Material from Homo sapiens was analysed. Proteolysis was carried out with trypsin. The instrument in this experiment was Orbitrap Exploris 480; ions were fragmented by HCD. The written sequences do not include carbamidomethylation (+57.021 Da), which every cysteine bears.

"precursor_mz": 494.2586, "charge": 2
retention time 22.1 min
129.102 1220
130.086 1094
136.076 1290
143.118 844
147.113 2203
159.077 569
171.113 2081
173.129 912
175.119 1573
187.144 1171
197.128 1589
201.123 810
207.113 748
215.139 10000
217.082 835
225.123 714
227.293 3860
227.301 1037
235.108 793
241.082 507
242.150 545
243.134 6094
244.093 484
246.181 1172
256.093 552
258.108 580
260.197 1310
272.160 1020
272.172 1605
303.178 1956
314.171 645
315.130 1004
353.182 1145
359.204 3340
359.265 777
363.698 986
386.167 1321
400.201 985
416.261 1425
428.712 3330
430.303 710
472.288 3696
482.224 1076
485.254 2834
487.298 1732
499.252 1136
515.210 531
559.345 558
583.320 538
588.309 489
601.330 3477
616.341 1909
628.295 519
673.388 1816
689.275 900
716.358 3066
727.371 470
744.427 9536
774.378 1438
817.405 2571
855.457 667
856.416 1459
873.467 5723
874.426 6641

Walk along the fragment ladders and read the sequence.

The precursor appears at m/z 494.2586 with charge 2+; its neutral mass is 986.503 Da.

y series from the C-terminal end, starting value H2O + H+ (19.018):
y1 175.119: +156.101 = R
y2 272.172: +97.053 = P
y3 359.204: +87.032 = S
y4 472.288: +113.084 = L/I
y5 601.330: +129.042 = E
y7 817.405: +216.075 = a mass that would fit D + T, or E + S
y8 874.426: +57.021 = G
Going from the last y ion to the whole peptide (MH+): 113.08 = L/I

From a start of one proton (1.007), the b ions read from the N-terminal end:
b2 171.113: +170.106 = a mass that would fit A + V, or G + L/I
b3 272.160: +101.047 = T

From b 272.160, y 601.330 and the neutral mass: 115.03 = D

With a calculated mass of 986.503 Da, LGTDEISPR is the matched peptide. These steps cannot tell L from I.

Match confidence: 99%
Assigned peaks: 175.119 y1, 272.172 y2, 359.204 y3, 472.288 y4, 601.330 y5, 817.405 y7, 874.426 y8, 171.113 b2, 272.160 b3, 583.320 y5-H2O, 400.201 y7-H2O^2, 856.416 y8-H2O, 428.712 y8-H2O^2, 143.118 a2, 485.254 parent-H2O^2
Likely interfering peptide: IEANEALVK/2 at m/z 493.78, with 147.113 y1, 243.134 b2, 246.181 y2, 314.171 b3, 359.265 y3, 430.303 y4, 559.345 y5, 628.295 b6, 673.388 y6, 744.427 y7, 873.467 y8